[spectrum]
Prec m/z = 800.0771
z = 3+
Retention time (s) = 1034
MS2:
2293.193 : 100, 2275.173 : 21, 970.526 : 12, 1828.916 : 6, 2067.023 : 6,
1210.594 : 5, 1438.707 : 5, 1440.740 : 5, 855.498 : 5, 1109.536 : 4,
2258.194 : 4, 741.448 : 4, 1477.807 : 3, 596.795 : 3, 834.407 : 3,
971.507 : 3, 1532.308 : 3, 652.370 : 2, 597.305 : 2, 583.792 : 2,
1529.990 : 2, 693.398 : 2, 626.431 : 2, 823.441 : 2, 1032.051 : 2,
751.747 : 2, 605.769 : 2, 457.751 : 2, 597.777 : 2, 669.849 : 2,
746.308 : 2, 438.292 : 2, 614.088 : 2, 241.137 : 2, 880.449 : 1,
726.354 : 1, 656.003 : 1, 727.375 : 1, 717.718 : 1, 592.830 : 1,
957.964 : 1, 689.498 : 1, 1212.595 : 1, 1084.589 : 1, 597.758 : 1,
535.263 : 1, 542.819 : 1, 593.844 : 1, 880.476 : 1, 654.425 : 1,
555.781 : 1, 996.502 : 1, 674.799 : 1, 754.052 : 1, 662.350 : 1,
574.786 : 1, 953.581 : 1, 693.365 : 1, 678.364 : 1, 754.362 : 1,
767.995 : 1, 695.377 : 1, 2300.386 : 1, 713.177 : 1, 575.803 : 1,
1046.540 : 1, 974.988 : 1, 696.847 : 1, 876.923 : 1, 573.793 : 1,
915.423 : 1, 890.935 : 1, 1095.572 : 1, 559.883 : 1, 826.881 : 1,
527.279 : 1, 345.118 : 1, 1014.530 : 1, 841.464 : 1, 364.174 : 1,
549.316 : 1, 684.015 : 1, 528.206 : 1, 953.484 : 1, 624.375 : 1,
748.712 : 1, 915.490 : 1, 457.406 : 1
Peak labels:
970.53,b8
592.83,b10 2+
890.94,y15-H2O 2+
953.48,b8-NH3
Peptide candidates:
#1 [Carbamidomethyl]-AMARLQELLTVSEHWDDKAK (15%)
#2 AM[Carbamidomethyl]ARLQELLTVSEHWDDKAK (10%)
#3 AMARLQE[Carbamidomethyl]LLTVSEHWDDKAK (10%)
The fragments leave the site open.
Measured neutral mass: 2397.209 Da

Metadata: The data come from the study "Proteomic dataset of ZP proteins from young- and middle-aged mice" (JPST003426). Sample species: Mus musculus. The sample: material: zona pellucida from MII oocytes. Proteolysis was carried out with trypsin.